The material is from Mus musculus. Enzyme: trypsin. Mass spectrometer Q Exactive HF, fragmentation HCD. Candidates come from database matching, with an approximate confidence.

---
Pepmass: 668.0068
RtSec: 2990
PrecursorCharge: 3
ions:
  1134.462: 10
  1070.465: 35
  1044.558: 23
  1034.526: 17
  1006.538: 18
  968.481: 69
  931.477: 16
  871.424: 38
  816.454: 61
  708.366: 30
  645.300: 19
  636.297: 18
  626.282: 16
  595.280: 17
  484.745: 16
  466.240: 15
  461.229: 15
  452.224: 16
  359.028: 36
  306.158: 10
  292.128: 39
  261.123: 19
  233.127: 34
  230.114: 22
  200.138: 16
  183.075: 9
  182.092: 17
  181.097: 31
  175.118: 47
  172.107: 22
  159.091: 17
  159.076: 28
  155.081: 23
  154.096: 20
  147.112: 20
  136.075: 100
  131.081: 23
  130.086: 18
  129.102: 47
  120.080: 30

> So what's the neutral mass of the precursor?
Neutral mass = 3 × (m/z − 1.00728) = 2000.999 Da.

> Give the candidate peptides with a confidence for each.
SAAVHRDPSLPYLEQYR
Posterior probability: 0.99

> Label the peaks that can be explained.
ion	m/z
a2	131.08
imm(Y)	136.08
b2	159.08
y1	175.12
b3	230.11
int PY-28	233.13
int PY	261.12
int QY	292.13
b9-18^2	452.22
b9^2	461.23
b5	466.24
y7^2	484.75
y4	595.28
y5	708.37
y6	871.42
y7	968.48
a10	1006.54
b10	1034.53

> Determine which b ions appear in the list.
b2, b3, b5, b9 and b10.